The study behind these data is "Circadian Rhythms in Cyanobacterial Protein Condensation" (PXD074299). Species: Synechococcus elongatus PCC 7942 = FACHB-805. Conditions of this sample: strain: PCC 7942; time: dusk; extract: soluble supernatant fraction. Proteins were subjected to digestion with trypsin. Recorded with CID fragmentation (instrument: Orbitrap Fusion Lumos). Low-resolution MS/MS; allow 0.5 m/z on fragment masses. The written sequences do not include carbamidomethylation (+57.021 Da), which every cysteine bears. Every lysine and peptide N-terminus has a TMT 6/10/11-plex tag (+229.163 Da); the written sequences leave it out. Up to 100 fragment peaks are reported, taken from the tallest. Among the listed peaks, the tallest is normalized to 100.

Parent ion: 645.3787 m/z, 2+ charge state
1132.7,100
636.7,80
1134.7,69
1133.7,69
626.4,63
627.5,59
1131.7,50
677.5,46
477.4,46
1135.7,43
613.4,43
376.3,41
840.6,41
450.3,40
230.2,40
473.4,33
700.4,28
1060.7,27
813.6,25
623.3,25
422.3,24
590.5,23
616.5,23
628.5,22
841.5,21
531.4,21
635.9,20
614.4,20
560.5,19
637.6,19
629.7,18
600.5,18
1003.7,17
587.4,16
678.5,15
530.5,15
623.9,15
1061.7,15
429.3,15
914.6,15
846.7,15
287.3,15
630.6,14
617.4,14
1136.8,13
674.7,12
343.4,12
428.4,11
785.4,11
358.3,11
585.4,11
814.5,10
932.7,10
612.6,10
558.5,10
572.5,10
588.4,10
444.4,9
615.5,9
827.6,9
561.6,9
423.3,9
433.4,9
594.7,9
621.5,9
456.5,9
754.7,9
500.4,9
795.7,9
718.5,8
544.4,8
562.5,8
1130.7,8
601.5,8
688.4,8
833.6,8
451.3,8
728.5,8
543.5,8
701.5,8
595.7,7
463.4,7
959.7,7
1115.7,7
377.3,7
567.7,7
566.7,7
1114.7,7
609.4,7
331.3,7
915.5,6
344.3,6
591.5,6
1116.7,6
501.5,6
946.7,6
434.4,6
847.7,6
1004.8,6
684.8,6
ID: GYYSITK
Certainty: near certain
Calculated mass: 1288.7433 Da | Error: -0.3 ppm | Intensity explained: 33% | From protein: Transcriptional regulator AbrB (Synpcc7942_1969, Q31LS0) | Observed mass: 1288.743 Da | Specificity: one end was not made by the enzyme
Annotated peaks:
287.3	b1
358.3	y1-H2O
376.3	y1
377.3	y1 iso1
422.3	a2
450.3	b2
451.3	b2 iso1
477.4	y2
572.5	y3-H2O
585.4	a3
590.5	y3
591.5	y3 iso1
613.4	b3
614.4	b3 iso1
636.7	precursor-H2O(2+)
677.5	y4
678.5	y4 iso1
700.4	b4
701.5	b4 iso1
813.6	b5
814.5	b5 iso1
840.6	y5
841.5	y5 iso1
914.6	b6
915.5	b6 iso1
1003.7	y6
1004.8	y6 iso1